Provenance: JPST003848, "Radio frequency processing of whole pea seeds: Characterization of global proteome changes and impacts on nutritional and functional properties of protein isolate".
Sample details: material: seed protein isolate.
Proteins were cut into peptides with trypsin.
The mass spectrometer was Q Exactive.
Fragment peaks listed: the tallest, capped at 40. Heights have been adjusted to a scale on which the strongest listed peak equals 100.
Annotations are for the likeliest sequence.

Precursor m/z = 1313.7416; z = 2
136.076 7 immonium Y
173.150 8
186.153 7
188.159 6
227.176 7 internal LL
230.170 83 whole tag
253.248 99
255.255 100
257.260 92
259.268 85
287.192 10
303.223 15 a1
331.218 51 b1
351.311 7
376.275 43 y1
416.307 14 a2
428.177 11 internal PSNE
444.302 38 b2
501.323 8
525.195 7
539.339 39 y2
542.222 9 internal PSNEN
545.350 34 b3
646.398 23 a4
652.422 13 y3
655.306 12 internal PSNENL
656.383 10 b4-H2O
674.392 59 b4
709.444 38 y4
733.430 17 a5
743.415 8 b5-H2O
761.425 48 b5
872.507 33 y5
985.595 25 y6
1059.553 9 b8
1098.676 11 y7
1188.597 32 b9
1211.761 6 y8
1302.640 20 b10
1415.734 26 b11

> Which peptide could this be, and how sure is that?
[+229.1629]-TLTESPSNENLLILYGLYK[+229.1629] (confidence 0.99)

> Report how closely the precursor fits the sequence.
Theoretical m/z = 1313.7408, thus error = +0.6 ppm.